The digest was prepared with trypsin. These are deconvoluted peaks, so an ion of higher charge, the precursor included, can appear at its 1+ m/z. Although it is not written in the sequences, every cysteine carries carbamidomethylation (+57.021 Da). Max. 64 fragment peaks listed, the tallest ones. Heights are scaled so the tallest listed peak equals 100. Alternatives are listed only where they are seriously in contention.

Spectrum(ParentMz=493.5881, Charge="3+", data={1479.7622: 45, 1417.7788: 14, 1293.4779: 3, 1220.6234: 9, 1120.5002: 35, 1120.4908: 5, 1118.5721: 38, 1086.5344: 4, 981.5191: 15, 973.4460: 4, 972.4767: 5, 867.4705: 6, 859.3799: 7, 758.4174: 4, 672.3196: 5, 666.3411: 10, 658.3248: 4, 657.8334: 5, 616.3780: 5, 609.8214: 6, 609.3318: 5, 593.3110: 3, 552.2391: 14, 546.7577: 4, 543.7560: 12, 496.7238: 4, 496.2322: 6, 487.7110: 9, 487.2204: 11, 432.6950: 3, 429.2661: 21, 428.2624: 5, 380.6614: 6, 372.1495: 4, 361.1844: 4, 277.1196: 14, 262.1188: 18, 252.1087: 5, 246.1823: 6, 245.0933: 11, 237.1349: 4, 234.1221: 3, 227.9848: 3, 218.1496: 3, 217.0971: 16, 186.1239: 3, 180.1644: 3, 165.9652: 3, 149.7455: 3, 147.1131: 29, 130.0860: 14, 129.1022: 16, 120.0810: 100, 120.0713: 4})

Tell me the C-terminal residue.
The residue is lysine (K).

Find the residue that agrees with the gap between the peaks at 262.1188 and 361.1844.
The two peaks differ by 99.0656; this matches valine (V), residue mass 99.0684.

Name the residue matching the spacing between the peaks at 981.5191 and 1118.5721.
The distance between the peaks is 137.0530, which fits the residue mass of histidine (H), 137.0589.

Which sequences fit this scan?
FNVHNHNQELVK
Confidence: secure, 99%

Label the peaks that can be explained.
mz,ion
147.1131,y1
246.1823,y2
616.3780,y5
867.4705,y7
981.5191,y8
1118.5721,y9
609.3318,y10++
666.3411,y11++
262.1188,b2
361.1844,b3
496.2322,b8++
1120.4908,b9
129.1022,y1-H2O
130.0860,y1-NH3
245.0933,b2-NH3
973.4460,b8-H2O
487.2204,b8-H2O++
487.7110,b8-NH3++
552.2391,b9-NH3++
657.8334,b11-H2O++
658.3248,b11-NH3++
234.1221,a2
237.1349,internal-VH
252.1087,internal-HN
372.1495,internal-NQE
120.0810,imm. F

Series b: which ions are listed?
b2, b3, b8 and b9.